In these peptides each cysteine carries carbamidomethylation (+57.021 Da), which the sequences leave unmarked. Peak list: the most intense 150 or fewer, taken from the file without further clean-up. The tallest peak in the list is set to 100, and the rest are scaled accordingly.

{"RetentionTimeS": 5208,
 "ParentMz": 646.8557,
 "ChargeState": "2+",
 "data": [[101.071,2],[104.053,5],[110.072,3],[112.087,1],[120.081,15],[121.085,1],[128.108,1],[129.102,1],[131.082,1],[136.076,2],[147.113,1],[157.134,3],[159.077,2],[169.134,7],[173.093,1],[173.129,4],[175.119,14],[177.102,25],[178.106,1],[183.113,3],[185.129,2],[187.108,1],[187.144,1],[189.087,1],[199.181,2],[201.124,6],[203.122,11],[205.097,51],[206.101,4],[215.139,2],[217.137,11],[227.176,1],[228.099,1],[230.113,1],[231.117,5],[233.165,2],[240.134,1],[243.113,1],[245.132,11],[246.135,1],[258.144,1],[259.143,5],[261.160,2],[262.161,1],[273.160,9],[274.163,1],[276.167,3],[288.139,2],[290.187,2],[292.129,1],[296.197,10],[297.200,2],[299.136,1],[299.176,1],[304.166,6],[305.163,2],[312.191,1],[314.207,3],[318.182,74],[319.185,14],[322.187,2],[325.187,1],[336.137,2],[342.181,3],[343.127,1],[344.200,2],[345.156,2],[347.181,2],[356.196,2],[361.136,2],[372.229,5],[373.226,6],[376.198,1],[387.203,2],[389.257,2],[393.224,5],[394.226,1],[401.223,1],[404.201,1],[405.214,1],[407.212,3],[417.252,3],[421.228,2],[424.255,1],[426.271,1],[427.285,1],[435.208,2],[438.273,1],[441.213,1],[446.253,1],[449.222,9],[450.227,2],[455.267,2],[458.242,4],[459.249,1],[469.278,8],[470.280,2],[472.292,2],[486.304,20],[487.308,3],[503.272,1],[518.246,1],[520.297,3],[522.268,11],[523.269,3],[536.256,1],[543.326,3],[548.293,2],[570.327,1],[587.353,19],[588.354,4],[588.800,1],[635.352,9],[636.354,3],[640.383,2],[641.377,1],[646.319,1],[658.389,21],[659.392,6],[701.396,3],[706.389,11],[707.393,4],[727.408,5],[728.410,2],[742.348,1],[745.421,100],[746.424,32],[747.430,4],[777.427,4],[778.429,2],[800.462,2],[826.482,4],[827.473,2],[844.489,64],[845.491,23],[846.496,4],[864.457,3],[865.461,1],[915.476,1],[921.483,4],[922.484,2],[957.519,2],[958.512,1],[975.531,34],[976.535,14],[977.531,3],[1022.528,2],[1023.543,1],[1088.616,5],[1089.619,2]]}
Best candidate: GFLMVSATPLTR (secure, 99%)
Bond coverage: 9 of 11
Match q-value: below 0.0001
Neutral mass: 1291.697 Da
Annotated peaks:
- 745.42: y7
- 318.18: b3
- 844.49: y8
- 205.10: b2
- 975.53: y9
- 746.42: y7 M+1
- 177.10: a2
- 845.49: y8 M+1
- 658.39: y6
- 486.30: y4
- 587.35: y5
- 120.08: F immonium
- 175.12: y1
- 319.19: b3 M+1
- 976.54: y9 M+1
- 245.13: int. LM
- 217.14: int. LM-CO
- 203.12: int. MV-CO
- 449.22: b4
- 469.28: y4-NH3
- 659.39: y6 M+1
- 372.23: y3-NH3
- 231.12: int. MV
- 104.05: M immonium
- 727.41: y7-H2O
- 259.14: y2-NH3
- 1088.62: y10
- 588.35: y5 M+1
- 206.10: b2 M+1
- 846.50: y8 M+2
- 747.43: y7 M+2
- 826.48: y8-H2O
- 487.31: y4 M+1
- 520.30: a5
- 977.53: y9 M+2
- 276.17: y2
- 215.14: int. LT
- 640.38: y6-H2O
- 1089.62: y10 M+1
- 261.16: int. FL
- 728.41: y7-H2O M+1
- 421.23: a4
- 344.20: int. LMV
- 450.23: b4 M+1
- 290.19: a3
- 159.08: int. SA
- 957.52: y9-H2O
- 470.28: y4-NH3 M+1
- 548.29: b5
- 233.17: int. FL-CO
- 187.11: int. VS
- 312.19: int. TPL
- 112.09: R-NH3 immonium
- 187.14: int. LT-CO
- 178.11: a2 M+1
- 246.14: int. LM M+1
- 570.33: y5-NH3
- 121.09: F immonium M+1
- 258.14: int. VSA
- 240.13: int. VSA-H2O
- 131.08: int. SA-CO
- 173.09: int. AT
- 262.16: int. FL M+1

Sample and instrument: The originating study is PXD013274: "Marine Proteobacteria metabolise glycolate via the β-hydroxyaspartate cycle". Source species: Paracoccus denitrificans PD1222. The peptides come from proteins digested with trypsin. Run on Q Exactive.